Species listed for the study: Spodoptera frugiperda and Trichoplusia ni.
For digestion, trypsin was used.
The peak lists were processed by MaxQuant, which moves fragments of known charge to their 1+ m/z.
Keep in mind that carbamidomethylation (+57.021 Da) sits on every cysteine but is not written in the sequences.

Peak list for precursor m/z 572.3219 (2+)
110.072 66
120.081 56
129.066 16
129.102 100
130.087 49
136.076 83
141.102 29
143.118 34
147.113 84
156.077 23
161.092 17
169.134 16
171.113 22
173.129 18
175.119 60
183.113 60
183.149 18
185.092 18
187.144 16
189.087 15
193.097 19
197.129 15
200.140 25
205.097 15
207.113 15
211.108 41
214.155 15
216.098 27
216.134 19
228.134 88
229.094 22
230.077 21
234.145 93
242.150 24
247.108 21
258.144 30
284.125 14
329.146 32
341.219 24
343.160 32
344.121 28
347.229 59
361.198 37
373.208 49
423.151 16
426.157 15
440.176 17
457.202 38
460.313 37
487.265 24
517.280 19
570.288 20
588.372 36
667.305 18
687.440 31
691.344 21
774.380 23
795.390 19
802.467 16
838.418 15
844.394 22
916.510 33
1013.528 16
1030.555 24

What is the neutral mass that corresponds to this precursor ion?
Computed: 1142.629 Da. Method: (m/z − 1.00728) × 2.

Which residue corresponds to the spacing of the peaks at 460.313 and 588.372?
gap=128.059; residue=glutamine (Q); residue mass=128.059

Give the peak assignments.
* 147.113 = y1
* 234.145 = y2
* 347.229 = y3
* 460.313 = y4
* 588.372 = y5
* 687.440 = y6
* 802.467 = y7
* 916.510 = y8
* 1030.555 = y9
* 228.134 = b2
* 457.202 = b4
* 129.102 = y1-H2O
* 130.087 = y1-NH3
* 216.134 = y2-H2O
* 1013.528 = y9-NH3
* 211.108 = b2-NH3
* 440.176 = b4-NH3
* 667.305 = b6-NH3
* 200.140 = a2
* 329.146 = internal-NDV
* 341.219 = internal-VQI
* 343.160 = internal-DVQ
* 344.121 = internal-NND

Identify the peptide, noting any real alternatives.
{"INNDVQIISK": 0.99}

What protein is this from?
SFRICE_017943 (SFRICE_017943, A0A2H1VYR3, Spodoptera frugiperda), residues 859 to 868 (shared; other genes: 2).